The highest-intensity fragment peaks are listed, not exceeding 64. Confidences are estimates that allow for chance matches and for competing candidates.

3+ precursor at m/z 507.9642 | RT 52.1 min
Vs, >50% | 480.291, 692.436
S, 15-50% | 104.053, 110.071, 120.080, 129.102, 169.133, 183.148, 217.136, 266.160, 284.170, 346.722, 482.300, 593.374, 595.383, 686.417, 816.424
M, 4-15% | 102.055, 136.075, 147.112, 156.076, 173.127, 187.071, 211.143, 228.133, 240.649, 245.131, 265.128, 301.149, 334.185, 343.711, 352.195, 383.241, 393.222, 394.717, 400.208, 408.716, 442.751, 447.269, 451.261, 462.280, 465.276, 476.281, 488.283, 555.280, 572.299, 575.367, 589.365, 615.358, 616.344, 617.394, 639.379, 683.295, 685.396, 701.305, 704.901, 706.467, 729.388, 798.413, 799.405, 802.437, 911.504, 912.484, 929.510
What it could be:
* LMKLENSIIPVHK, 99%
Mods: none
Calculated mass: 1520.8749 Da
Precursor mass error: -2.7 ppm
Backbone bonds with an ion: 9 of 12
Observed mass: 1520.871 Da
Residues whose order the peaks leave open: K3-N6
Peak labels: 147.112 (y1), 284.170 (y2), 383.241 (y3), 480.291 (y4), 240.649 (y4^2+), 593.374 (y5), 639.379 (y11^2+), 704.901 (y12^2+), 245.131 (b2), 729.388 (b6), 816.424 (b7), 408.716 (b7^2+), 929.510 (b8), 129.102 (y1-18), 266.160 (y2-18), 462.280 (y4-18), 798.413 (b7-18), 799.405 (b7-17), 911.504 (b8-18), 912.484 (b8-17), 217.136 (a2), 183.148 (int IP-28), 211.143 (int IP), 334.185 (int PVH), 447.269 (int IPVH), 102.055 (imm. E), 104.053 (imm. M), 110.071 (imm. H)

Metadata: The material is from Homo sapiens. Experimental condition: extract: whole proteome; method: triplex SILAC (light/medium/heavy), basic reversed-phase fractionation, Q Exactive; silac mix: light lenalidomide 1 uM, medium lenalidomide 10 uM, heavy DMSO; fraction: 21. Proteolysis was carried out with trypsin. Fragmented using HCD.